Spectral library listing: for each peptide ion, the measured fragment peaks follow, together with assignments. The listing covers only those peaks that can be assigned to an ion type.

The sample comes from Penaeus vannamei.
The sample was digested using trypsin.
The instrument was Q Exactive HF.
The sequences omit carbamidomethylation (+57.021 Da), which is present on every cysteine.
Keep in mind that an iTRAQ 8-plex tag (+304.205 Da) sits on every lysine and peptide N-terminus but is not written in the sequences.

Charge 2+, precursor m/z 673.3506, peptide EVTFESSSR
912.440; 60 "y8" / 894.443; 16 "y8-H2O" / 813.374; 39 "y7" / 634.363; 27 "b3" / 533.318; 24 "b2" / 436.213; 48 "y4" / 434.251; 90 "b1" / 406.255; 20 "a1" / 175.119; 100 "y1" / 158.092; 26 "y1-NH3"
112.086; 21 "imm R-NH3" / 102.055; 32 "imm E"
Estimated probability: 99%

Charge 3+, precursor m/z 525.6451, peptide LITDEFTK
876.497; 24 "b5" / 747.454; 25 "b4" / 699.436; 8 "y3" / 552.363; 42 "y2" / 531.379; 37 "b2" / 451.315; 86 "y1" / 418.294; 100 "b1" / 390.299; 8 "a1" / 346.125; 8 "internal-TDE" / 276.685; 7 "y2++"
102.055; 22 "imm E"
Estimated probability: 98%

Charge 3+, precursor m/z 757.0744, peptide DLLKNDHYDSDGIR
983.001; 40 "b12-NH3++" / 962.993; 15 "b11++" / 962.432; 38 "y8" / 925.482; 12 "y13++" / 861.973; 11 "b9++" / 825.371; 14 "y7" / 751.398; 24 "p-NH3+++" / 751.076; 12 "p-H2O+++" / 654.393; 43 "b6++" / 646.414; 15 "b3"
547.280; 43 "y5" / 533.323; 20 "b2" / 420.237; 70 "b1" / 345.224; 100 "y3" / 175.119; 54 "y1" / 136.076; 13 "imm Y" / 110.071; 31 "imm H"
Estimated probability: 99%